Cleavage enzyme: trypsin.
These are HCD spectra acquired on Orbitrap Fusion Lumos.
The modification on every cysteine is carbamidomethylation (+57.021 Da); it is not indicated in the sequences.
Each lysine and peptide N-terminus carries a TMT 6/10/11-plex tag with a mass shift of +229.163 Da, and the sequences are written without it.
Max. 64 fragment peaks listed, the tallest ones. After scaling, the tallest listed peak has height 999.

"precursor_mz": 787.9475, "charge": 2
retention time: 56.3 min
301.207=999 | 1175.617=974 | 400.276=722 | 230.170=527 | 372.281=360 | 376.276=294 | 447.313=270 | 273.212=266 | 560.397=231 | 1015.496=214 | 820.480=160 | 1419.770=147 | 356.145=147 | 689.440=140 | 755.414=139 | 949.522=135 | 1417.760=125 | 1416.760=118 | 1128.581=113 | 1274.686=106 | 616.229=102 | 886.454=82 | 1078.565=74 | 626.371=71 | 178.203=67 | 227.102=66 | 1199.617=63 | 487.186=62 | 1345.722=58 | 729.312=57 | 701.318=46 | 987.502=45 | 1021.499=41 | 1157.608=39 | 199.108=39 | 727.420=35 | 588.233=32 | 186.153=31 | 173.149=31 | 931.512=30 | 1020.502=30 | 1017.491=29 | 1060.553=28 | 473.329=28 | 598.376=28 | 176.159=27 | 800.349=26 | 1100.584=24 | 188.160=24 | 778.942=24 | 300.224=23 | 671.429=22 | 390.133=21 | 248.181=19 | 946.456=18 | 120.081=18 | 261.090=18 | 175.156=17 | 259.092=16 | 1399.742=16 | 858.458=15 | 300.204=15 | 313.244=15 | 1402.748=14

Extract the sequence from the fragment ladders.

The precursor appears at m/z 787.9475 with charge 2+; its neutral mass is 1573.880 Da.

y ions read from the C-terminal end; the starting point is water plus a proton (19.018):
y1 376.276: +357.258 = K(+229.16)
y2 447.313: +71.037 = A
y3 560.397: +113.084 = L/I
y4 689.440: +129.043 = E
y5 820.480: +131.040 = M
y6 949.522: +129.042 = E
y7 1078.565: +129.043 = E
y8 1175.617: +97.052 = P
y9 1274.686: +99.069 = V
Interval from the last y ion to the full peptide (MH+): 300.20 = A with the terminal +229.16

The b ions, taken from the N-terminus, build up from a proton (1.007):
b1 301.207: +300.200 = A with the terminal +229.16
b2 400.276: +99.069 = V
b4 626.371: +226.095 = a mass that would fit E + P
b5 755.414: +129.043 = E
b6 886.454: +131.040 = M
b7 1015.496: +129.042 = E
b8 1128.581: +113.085 = L/I
b9 1199.617: +71.036 = A
Gap from the last b ion to MH+ - H2O: 357.26 = K(+229.16)

We match the spectrum to AVPEEMELAK, calculated mass 1573.879 Da. The ladders do not distinguish L from I.

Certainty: 99%
Peak assignments: y(1) (376.276); y(2) (447.313); y(3) (560.397); y(4) (689.440); y(5) (820.480); y(6) (949.522); y(7) (1078.565); y(8) (1175.617); y(9) (1274.686); b(1) (301.207); b(2) (400.276); b(4) (626.371); b(5) (755.414); b(6) (886.454); b(7) (1015.496); b(8) (1128.581); b(9) (1199.617); y(4)-H2O (671.429); y(6)-H2O (931.512); y(7)-H2O (1060.553); y(8)-H2O (1157.608); a(1) (273.212); a(2) (372.281); a(4) (598.376); a(5) (727.420); a(6) (858.458); a(7) (987.502); a(8) (1100.584); precursor-H2O 2+ (778.942); int(PE-CO) (199.108); int(PE) (227.102); int(EE) (259.092); int(EM) (261.090); int(PEE) (356.145); int(EEM) (390.133); int(PEEM) (487.186); int(PEEME) (616.229); int(PEEMEL) (729.312); whole tag (230.170)